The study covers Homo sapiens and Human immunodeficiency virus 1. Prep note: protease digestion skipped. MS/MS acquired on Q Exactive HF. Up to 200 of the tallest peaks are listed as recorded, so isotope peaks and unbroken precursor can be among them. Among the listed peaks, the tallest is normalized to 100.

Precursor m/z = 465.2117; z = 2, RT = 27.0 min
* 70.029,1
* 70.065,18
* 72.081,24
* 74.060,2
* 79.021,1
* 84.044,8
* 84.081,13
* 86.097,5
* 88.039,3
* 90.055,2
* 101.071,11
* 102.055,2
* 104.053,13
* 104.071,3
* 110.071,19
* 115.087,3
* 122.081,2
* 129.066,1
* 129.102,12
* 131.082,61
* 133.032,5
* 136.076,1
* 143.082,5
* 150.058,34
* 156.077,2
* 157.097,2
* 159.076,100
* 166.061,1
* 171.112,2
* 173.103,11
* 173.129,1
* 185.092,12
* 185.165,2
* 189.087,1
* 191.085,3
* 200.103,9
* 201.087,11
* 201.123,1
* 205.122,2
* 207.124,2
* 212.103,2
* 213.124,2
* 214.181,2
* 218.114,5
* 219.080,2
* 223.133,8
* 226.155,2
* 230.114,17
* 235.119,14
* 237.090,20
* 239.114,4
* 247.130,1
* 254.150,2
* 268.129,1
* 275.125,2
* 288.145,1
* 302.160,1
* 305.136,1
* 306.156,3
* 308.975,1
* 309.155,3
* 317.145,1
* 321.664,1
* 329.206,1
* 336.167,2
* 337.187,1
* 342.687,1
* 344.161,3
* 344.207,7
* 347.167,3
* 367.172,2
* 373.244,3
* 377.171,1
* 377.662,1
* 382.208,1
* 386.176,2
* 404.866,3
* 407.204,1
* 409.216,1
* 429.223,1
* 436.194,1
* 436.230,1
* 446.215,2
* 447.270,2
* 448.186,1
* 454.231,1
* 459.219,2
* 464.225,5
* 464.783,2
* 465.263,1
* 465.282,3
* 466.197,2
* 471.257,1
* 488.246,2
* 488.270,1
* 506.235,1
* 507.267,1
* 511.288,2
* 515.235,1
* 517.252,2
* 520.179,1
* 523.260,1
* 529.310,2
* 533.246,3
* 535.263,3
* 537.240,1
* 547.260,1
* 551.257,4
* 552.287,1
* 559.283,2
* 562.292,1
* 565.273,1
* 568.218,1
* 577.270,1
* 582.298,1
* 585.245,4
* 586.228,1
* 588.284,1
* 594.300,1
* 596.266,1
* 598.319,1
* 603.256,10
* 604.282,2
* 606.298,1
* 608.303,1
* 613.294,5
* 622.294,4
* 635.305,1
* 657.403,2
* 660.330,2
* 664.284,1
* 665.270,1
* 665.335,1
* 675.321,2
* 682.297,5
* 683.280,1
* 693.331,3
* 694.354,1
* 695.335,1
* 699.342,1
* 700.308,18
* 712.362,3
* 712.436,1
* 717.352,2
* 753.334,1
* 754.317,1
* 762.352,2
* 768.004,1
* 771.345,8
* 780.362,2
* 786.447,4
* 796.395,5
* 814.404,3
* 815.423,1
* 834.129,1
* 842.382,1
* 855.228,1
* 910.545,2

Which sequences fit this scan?
SAAPHTQSM (prob. 0.99)

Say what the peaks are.
159.076 b2, 131.082 a2, 150.058 y1, 237.090 y2, 110.071 imm. H, 70.065 imm. P, 700.308 y6, 230.114 b3, 235.119 internal-PH, 104.053 imm. M, 101.071 imm. Q, 603.256 y5, 771.345 y7, 84.044 imm. Q-NH3, 464.225 internal-PHTQ, 143.082 internal-AA, 682.297 y6-H2O, 585.245 y5-H2O, 551.257 internal-PHTQS, 239.114 internal-HT, 693.331 b7, 309.155 b4-H2O, 115.087 internal-AA-CO, 306.156 internal-APH, 347.167 b7^2, 219.080 y2-H2O, 675.321 b7-H2O, 74.060 imm. T, 762.352 b8-H2O, 780.362 b8, 336.167 internal-PHT, 212.103 b3-H2O, 207.124 internal-PH-CO, 386.176 y7^2, 446.215 b5-H2O, 367.172 internal-HTQ, 448.186 y4-H2O, 753.334 y7-H2O, 377.662 y7-NH3^2, 407.204 internal-APHT, 377.171 y7-H2O^2, 683.280 y6-NH3, 586.228 y5-NH3, 317.145 internal-TQS, 665.335 a7, 565.273 b6, 547.260 b6-H2O, 754.317 y7-NH3, 842.382 y8

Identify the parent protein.
CCR4-NOT transcription complex subunit 1 (CNOT1, A5YKK6, Homo sapiens), residues 725 to 733.

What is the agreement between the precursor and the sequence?
The calculated value is m/z 465.2109, and the resulting error is +1.7 ppm.